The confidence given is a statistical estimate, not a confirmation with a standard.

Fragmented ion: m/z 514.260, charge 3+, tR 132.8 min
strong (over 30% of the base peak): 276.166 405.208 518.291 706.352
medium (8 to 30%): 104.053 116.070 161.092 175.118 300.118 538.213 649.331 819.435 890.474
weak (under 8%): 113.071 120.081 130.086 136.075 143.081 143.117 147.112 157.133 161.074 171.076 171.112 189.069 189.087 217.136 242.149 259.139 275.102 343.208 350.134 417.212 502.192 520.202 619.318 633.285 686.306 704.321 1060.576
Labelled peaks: 175.118 y1 | 276.166 y2 | 405.208 y3 | 518.291 y4 | 649.331 y5 | 706.352 y6 | 819.435 y7 | 890.474 y8 | 1060.576 y10 | 189.087 b2 | 538.213 b5 | 259.139 y2-NH3 | 171.076 b2-H2O | 300.118 b3-H2O | 520.202 b5-H2O | 633.285 b6-H2O | 704.321 b7-H2O | 161.092 a2 | 143.117 internal GI-CO | 161.074 internal GM-CO | 171.112 internal GI | 189.069 internal GM | 242.149 internal GIA | 350.134 internal EYG | 104.053 M immonium | 136.075 Y immonium
Match: STEYGIALGMIETR
Conf.: 99%
Modifications: none
Molecular formula: C66H109N17O23S
Monoisotopic mass: 1539.7603 Da
Cleavages seen: 11 of 13
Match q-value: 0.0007
Neutral mass: 1539.758 Da
Order not shown by the fragments: S1-T2, E3-Y4

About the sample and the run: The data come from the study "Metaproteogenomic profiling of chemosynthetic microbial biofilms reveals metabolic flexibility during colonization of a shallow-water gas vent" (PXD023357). Proteins were cut into peptides with trypsin.